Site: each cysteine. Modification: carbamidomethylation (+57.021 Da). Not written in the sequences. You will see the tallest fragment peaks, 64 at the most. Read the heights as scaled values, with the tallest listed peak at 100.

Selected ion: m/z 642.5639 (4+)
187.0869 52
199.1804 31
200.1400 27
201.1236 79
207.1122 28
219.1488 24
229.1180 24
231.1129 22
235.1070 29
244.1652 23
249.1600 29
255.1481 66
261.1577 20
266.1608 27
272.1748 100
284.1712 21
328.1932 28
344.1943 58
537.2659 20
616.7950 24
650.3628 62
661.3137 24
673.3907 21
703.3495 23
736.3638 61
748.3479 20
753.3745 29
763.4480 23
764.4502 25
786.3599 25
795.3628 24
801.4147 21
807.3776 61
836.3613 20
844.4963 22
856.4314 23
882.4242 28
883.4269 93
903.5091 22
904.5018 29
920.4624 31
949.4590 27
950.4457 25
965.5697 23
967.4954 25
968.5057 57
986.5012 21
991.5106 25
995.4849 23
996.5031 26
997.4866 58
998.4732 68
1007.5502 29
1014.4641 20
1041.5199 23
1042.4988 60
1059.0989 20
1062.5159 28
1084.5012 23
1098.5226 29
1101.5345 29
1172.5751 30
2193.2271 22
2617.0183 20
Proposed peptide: WLLQGHGQAAADFADGQEQFIHK 90%
PTMs: none | Chemical formula: C116H167N33O34 | Monoisotopic mass: 2566.2353 Da | Precursor error: -3.4 ppm | Intensity explained: 18% | Bonds covered: 7 of 22 | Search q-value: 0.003 | Precursor neutral mass: 2566.226 Da | Stretches of unproven order: W1-Q8, A10-F13, G16-Q17, E18-I21, H22-K23
Peak identities: 284.1712 [y2], 801.4147 [y6], 986.5012 [y8], 1101.5345 [y9], 1172.5751 [y10], 920.4624 [b8], 991.5106 [b9], 266.1608 [y2-H2O], 968.5057 [y8-H2O], 1084.5012 [y9-NH3], 272.1748 [a2]

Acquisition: Organism: Mytilus edulis. Conditions of this sample: material: digestive gland mitochondria; extract: phosphoprotein enrichment; treatment: normoxic control. enzyme=trypsin. The measurements were made on Q Exactive.